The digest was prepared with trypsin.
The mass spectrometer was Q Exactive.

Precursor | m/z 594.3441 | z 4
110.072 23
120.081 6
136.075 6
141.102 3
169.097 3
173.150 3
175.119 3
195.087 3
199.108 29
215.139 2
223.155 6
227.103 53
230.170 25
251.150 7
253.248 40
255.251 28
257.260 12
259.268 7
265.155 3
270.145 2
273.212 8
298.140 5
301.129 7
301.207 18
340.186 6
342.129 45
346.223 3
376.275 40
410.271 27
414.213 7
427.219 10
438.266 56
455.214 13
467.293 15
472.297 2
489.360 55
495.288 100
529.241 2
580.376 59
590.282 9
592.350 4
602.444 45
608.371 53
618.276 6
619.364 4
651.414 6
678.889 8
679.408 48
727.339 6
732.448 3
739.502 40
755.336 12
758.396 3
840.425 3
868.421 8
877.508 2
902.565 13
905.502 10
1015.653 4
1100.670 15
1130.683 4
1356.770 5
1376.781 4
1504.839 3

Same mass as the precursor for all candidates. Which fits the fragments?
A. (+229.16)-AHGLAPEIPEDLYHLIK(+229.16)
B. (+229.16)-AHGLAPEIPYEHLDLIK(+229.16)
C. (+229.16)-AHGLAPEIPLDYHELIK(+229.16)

Best fit: A
b and y ions with a match: 15 for A, 11 for B and 11 for C.

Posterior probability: 99%
Marked peaks: H immonium 110.072, Y immonium 136.075, int AP-CO 141.102, int AP 169.097, int HG 195.087, int PE-CO 199.108, int HL-CO 223.155, int PE 227.103, intact tag 230.170, int HL 251.150, a1 273.212, int APE 298.140, int YH 301.129, b1 301.207, int PEI 340.186, int PED 342.129, y1 376.275, a2 410.271, int LYH 414.213, b2 438.266, int IPED 455.214, a3 467.293, y2 489.360, b3 495.288, int DLYH 529.241, a4 580.376, y3 602.444, b4 608.371, int PEDLY 618.276, a5 651.414, y9(2+) 678.889, b5 679.408, y4 739.502, int PEDLYH 755.336, a7 877.508, y5 902.565, b7 905.502, y6 1015.653, y7 1130.683, y9 1356.770